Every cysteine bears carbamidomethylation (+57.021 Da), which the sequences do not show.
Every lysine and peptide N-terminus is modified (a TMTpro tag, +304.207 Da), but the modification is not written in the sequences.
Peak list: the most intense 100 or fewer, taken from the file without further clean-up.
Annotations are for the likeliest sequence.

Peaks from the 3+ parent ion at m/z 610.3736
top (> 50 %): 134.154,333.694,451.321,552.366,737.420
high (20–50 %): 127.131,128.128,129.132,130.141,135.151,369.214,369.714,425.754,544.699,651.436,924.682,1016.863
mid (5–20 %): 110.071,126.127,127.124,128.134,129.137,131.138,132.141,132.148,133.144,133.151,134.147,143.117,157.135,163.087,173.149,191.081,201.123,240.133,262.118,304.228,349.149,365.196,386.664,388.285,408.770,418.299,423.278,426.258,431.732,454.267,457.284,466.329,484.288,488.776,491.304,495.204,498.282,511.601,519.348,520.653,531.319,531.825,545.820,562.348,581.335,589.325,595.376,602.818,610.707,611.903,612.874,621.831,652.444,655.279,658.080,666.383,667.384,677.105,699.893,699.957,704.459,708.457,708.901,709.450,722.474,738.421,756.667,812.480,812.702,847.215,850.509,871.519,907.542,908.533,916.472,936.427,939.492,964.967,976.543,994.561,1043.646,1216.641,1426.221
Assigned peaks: 451.321 [y1] | 552.366 [y2] | 651.436 [y3] | 722.474 [y4] | 519.348 [b2] | 666.383 [b3] | 737.420 [b4] | 850.509 [b5] | 994.561 [b7] | 704.459 [y4-H2O] | 976.543 [b7-H2O] | 1043.646 [b8-CH4SO] | 126.127 [reporter] | 127.124 [reporter] | 127.131 [reporter] | 128.128 [reporter] | 128.134 [reporter] | 129.132 [reporter] | 129.137 [reporter] | 130.141 [reporter] | 131.138 [reporter] | 132.141 [reporter] | 132.148 [reporter] | 133.144 [reporter] | 133.151 [reporter] | 134.147 [reporter] | 134.154 [reporter] | 135.151 [reporter] | 652.444 [y3 13C] | 667.384 [b3 13C] | 738.421 [b4 13C]
Peptide candidates:
1) TLM(ox)ALGSLAVTK (confidence 0.99)
Modified residues: oxidation on M3
Calculated monoisotopic mass: 1828.0989 Da
Share of listed intensity explained: 43%
From protein: Transgelin (TAGLN, Q01995)
Position in protein: 129-140
Organism: Homo sapiens
Measured neutral mass: 1828.099 Da
Order taken from the database: T1-L2, G6-S7

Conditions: The sample material stems from Homo sapiens. Proteins were proteolysed with trypsin. Acquisition details: instrument Orbitrap Astral, fragmentation HCD.